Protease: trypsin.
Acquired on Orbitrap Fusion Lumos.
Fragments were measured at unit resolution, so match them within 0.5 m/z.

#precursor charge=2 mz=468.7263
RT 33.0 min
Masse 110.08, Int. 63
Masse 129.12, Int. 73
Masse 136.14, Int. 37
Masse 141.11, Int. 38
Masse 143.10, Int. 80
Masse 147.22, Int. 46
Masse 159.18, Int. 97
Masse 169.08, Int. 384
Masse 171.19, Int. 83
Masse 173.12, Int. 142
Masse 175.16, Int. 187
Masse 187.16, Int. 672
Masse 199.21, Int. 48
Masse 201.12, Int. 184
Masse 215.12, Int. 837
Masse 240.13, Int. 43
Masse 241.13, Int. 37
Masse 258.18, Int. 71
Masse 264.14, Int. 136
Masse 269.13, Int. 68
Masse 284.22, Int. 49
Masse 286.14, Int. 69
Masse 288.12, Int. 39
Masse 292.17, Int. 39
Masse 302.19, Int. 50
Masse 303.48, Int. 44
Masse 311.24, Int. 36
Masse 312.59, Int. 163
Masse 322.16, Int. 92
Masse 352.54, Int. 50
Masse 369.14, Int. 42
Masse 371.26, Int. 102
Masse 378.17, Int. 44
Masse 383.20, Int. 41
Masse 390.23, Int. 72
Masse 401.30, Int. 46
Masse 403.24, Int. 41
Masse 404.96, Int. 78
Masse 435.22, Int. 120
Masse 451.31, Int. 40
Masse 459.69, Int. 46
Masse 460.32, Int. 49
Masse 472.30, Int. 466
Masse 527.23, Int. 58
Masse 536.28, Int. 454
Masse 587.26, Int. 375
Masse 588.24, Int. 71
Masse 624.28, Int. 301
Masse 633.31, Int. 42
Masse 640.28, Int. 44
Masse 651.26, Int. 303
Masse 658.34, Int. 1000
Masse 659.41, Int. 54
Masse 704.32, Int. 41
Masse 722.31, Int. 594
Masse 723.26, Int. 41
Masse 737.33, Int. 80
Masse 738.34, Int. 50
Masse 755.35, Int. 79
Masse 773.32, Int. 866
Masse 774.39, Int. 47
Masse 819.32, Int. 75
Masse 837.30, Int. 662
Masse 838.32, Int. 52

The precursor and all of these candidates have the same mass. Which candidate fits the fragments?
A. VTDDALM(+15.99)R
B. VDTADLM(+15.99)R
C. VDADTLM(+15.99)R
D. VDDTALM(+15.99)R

Selected: C, VDADTLM(+15.99)R.

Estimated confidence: 99%
Assigned peaks:
175.16,y1 +R
322.16,y2 +M(+15.99)
435.22,y3 +L
536.28,y4 +T
651.26,y5 +D
722.31,y6 +A
837.30,y7 +D
215.12,b2 +VD
286.14,b3 +A
401.30,b4 +D
633.31,y5-H2O
704.32,y6-H2O
819.32,y7-H2O
383.20,b4-H2O
187.16,a2
258.18,a3
723.26,y6 isotope
838.32,y7 isotope